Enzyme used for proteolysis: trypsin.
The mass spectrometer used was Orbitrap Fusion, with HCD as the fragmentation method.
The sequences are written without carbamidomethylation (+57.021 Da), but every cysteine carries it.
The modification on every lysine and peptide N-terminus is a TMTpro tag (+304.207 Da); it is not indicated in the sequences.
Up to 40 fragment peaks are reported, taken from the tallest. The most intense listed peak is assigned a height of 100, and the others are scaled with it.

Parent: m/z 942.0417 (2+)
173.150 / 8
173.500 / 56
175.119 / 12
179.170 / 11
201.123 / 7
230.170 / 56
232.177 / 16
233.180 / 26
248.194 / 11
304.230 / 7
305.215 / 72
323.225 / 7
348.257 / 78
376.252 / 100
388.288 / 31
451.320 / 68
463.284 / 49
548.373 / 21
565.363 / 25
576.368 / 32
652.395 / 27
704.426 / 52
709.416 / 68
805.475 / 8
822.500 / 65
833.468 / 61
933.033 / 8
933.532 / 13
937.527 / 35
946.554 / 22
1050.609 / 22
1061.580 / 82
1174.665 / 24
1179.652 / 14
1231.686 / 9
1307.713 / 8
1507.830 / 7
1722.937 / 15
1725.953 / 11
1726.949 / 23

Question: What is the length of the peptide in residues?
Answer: 12 amino acid residues.

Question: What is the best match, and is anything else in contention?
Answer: ASLQELDLGSNK (near certain, 99%)

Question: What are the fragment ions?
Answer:
m/z 451.320: y1 +K
m/z 565.363: y2 +N
m/z 652.395: y3 +S
m/z 709.416: y4 +G
m/z 822.500: y5 +L
m/z 937.527: y6 +D
m/z 1050.609: y7 +L
m/z 1179.652: y8 +E
m/z 1307.713: y9 +Q
m/z 1507.830: y11 +SL
m/z 376.252: b1 +A
m/z 463.284: b2 +S
m/z 576.368: b3 +L
m/z 704.426: b4 +Q
m/z 833.468: b5 +E
m/z 946.554: b6 +L
m/z 1061.580: b7 +D
m/z 1174.665: b8 +L
m/z 1231.686: b9 +G
m/z 805.475: y5-NH3
m/z 348.257: a1
m/z 548.373: a3
m/z 933.033: prec-H2O++
m/z 933.532: prec-NH3++
m/z 201.123: internal SL
m/z 305.215: cleaved tag

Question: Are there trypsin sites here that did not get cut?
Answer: No.